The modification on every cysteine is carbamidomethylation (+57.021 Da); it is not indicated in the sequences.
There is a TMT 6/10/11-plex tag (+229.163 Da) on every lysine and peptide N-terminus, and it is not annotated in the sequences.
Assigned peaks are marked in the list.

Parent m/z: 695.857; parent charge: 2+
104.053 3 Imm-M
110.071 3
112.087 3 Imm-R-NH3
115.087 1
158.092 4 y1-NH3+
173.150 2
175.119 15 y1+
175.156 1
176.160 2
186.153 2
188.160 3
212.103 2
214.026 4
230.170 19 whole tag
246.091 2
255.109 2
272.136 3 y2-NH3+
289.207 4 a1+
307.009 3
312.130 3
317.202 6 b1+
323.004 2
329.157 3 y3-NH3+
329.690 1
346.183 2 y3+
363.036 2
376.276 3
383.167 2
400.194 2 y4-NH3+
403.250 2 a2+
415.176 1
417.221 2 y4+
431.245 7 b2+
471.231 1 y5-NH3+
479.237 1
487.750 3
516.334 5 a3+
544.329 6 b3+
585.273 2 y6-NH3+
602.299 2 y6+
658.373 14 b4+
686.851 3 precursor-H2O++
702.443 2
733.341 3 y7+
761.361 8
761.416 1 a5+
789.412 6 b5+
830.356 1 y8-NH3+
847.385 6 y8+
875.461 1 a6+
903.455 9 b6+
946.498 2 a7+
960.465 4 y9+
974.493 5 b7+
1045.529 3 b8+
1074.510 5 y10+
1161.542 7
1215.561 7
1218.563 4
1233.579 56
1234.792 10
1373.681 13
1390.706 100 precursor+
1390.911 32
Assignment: SNLNMNAAGNR
Match probability: 99%
PTMs: only the fixed ones | Theoretical neutral mass: 1389.6986 Da | Matched intensity: 58% | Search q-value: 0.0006 | Organism: Homo sapiens | Precursor neutral mass: 1389.699 Da | Order taken from the database: G9-N10

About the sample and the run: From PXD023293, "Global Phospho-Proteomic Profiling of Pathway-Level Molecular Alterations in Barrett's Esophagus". Organism: Homo sapiens. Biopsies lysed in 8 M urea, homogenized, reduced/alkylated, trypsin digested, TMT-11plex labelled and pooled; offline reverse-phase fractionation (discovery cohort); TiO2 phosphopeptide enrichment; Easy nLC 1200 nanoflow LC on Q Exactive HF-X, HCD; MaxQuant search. Sample conditions: material: esophageal biopsy; multiplexed: Barrett's esophagus, paired adjacent normal and non-Barrett's control biopsies. Protease used: trypsin. Mass spectrometer used: Q Exactive HF-X. Fragment peaks have been charge-reduced to 1+ wherever their charge could be determined.